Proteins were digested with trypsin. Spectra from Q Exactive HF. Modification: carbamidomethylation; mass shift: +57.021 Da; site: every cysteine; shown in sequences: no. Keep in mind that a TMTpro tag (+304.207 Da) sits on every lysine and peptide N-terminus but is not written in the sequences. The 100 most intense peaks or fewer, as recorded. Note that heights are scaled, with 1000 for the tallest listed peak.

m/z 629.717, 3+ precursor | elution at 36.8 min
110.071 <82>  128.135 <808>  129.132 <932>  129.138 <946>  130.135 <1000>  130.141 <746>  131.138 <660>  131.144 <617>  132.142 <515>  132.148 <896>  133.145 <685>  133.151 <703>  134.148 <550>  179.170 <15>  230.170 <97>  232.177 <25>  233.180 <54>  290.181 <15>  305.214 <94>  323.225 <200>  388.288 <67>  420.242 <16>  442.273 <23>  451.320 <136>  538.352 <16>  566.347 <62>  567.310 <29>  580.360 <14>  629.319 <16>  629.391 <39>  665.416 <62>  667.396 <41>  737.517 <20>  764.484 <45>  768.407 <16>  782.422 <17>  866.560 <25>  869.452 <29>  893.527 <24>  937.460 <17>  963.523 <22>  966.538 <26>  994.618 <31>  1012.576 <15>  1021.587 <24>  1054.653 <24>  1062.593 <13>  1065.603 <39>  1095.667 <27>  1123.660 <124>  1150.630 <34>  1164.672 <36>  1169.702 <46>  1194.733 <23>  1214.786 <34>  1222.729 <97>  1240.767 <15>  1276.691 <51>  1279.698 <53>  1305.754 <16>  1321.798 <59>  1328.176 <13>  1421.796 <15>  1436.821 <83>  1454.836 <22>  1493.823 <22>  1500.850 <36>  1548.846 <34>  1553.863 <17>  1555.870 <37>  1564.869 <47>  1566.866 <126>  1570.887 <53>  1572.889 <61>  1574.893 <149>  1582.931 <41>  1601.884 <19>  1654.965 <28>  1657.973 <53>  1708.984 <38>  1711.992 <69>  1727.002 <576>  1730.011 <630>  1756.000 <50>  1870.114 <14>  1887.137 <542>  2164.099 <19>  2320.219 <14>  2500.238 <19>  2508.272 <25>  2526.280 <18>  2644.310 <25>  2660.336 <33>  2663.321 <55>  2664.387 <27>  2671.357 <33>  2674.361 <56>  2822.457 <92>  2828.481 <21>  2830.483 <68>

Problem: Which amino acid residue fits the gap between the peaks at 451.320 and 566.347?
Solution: Peak-to-peak difference 115.027; matches aspartate (D), residue mass 115.027.

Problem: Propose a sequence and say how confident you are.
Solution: KEQEVVDK
ID confidence: near certain, 99%

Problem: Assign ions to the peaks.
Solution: reporter ion 130.135, reporter ion 129.138, reporter ion 129.132, reporter ion 132.148, reporter ion 128.135, reporter ion 130.141, reporter ion 133.151, reporter ion 133.145, reporter ion 131.138, reporter ion 131.144, reporter ion 134.148, p 1887.137, reporter ion 132.142, y1 451.320, b4 1123.660, b5 1222.729, tag ion 305.214, b7 1436.821, y2 566.347, y3 665.416, b6 1321.798, y4 764.484, y7 1150.630, b3 994.618, y7-NH3^2 567.310, a4 1095.667, b2 866.560, y5 893.527, y6 1021.587, a5 1194.733, b1 737.517

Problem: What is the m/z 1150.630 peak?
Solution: m/z 1150.630 is due to y7, that is, the last 7 residues (EQEVVDK), charge 1+.